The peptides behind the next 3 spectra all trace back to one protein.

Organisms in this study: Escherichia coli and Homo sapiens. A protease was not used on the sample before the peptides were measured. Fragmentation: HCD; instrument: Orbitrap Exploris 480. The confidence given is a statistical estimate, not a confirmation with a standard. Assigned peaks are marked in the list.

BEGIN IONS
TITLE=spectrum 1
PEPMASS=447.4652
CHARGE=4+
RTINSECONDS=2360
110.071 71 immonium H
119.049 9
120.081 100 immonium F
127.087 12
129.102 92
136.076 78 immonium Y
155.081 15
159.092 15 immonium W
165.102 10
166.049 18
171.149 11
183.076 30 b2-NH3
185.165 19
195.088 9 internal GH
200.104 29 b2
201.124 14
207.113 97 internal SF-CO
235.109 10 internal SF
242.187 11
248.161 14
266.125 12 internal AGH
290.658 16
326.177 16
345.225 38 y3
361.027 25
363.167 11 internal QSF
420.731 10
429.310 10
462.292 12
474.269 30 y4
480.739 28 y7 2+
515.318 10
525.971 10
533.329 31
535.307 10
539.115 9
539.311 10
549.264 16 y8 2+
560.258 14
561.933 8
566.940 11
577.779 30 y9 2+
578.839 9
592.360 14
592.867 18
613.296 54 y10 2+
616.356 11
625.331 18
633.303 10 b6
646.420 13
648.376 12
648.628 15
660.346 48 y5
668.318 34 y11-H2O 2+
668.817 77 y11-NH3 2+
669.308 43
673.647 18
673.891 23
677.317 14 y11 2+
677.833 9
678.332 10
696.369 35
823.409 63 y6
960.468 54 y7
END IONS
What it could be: {"AQSFQAGHHYWEVRA": "99%"}

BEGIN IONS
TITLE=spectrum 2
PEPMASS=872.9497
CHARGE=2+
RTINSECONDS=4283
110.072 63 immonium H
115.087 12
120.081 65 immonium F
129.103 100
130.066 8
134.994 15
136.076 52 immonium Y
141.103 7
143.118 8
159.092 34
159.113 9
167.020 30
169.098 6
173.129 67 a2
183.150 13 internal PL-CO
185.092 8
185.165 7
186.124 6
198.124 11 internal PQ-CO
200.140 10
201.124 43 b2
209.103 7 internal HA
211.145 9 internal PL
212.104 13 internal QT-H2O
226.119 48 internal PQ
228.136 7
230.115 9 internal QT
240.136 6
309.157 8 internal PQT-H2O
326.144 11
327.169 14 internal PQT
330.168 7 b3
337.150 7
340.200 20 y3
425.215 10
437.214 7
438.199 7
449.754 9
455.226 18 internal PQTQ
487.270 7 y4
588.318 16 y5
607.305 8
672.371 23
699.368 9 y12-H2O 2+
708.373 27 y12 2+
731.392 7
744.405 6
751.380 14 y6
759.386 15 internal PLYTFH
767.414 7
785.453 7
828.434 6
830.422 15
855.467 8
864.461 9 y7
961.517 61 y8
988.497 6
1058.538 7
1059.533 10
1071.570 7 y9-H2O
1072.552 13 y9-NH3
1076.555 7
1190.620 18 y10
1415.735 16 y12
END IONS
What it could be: {"SLEPQTQPLYTFHAL": "99%"}

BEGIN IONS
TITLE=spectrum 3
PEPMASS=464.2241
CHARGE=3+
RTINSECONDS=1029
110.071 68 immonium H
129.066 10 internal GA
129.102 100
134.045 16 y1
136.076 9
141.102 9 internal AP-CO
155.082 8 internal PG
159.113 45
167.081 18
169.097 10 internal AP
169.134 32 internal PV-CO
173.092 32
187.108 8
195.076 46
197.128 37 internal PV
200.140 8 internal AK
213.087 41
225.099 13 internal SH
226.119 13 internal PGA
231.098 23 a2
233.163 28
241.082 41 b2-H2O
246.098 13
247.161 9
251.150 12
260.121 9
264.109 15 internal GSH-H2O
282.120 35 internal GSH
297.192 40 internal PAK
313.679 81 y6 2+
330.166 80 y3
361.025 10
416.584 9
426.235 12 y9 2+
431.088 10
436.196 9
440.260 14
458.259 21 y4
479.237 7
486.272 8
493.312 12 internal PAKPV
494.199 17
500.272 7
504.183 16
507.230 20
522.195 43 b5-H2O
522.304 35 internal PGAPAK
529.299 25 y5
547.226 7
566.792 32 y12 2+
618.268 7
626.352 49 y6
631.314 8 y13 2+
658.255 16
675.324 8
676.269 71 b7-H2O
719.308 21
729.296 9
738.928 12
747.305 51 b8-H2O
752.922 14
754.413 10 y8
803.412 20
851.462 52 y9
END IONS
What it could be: {"EEGSHPGAPAKPVD": "99%"}

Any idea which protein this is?
E3 ubiquitin-protein ligase TRIM65 (TRIM65, Q6PJ69, Homo sapiens).

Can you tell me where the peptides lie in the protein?
EEGSHPGAPAKPVD (289-302), AQSFQAGHHYWEVRA (376-390), SLEPQTQPLYTFHAL (466-480).

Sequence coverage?
Residue count: 44 covered of 517 total (9%).